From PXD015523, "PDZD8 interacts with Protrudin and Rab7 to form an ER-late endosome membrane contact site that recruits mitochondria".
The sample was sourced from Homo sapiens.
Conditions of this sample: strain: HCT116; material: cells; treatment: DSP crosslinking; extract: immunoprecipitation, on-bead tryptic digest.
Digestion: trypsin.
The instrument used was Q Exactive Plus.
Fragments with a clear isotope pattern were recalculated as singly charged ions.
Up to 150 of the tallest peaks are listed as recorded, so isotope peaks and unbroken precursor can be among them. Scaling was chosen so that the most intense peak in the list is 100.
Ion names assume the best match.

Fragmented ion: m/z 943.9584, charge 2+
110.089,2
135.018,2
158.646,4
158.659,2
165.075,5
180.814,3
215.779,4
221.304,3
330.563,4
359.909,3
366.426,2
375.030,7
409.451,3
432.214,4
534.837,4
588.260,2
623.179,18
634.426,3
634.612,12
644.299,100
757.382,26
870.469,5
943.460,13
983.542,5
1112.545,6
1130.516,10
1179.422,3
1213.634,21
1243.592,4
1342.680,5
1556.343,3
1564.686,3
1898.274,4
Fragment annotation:
- y4, 432.214
- y6, 644.299
- y7, 757.382
- y8, 870.469
- y9, 983.542
- b12, 1130.516
- y11, 1213.634
- b13, 1243.592
- y12, 1342.680
Leading candidate: GGGSSQAETELLIPDEAGR - fairly confident
Mods: none | Molecular formula: C77H127N23O32 | Intensity explained: 61% | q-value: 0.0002 | Protein: Ubiquitin carboxyl-terminal hydrolase 20 (USP20, Q9Y2K6) | Position in protein: 301-319 | Organism: Homo sapiens | Precursor neutral mass: 1885.902 Da | Residues whose order the peaks leave open: G1-A7, T9-E10, P14-D15, E16-R19